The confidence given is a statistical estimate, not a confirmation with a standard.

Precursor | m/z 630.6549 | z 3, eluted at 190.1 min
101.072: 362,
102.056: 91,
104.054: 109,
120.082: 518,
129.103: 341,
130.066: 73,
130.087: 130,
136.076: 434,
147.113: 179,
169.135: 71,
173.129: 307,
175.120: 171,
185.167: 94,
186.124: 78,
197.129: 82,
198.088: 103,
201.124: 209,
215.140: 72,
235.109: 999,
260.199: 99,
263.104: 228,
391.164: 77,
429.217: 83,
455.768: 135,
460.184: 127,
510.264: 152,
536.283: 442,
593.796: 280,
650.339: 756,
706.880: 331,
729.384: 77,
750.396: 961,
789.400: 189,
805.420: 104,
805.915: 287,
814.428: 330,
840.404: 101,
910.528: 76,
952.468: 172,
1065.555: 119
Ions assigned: 101.07: immonium Q, 102.06: immonium E, 120.08: immonium F, 173.13: int. SI-CO, 175.12: y1, 197.13: int. TL-H2O, 201.12: int. SI, 215.14: int. TL, 235.11: a2, 263.10: b2, 391.16: b3, 429.22: y8^2+, 460.18: b4-H2O, 536.28: y10^2+, 593.80: y11^2+, 650.34: y12^2+, 706.88: y13^2+, 750.40: y14^2+, 805.42: y15-H2O^2+, 805.92: y15-NH3^2+, 814.43: y15^2+, 840.40: y8-NH3
Likeliest peptide: DFQSILDTLGGPGERER [99%]
Modified residues: none | Formula: C80H128N24O29 | From protein: UPF0415 protein C7orf25 (C7orf25, Q9BPX7) | Position in protein: 310-326 | Order not fixed by the main ion series: D1-F2, T8-L9, G10-E16

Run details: The sample comes from Homo sapiens. Recorded for this sample: material: cell line; clinical group: cervical cancer; strain: ME180C13. Digested with trypsin. Fragmentation was done with HCD.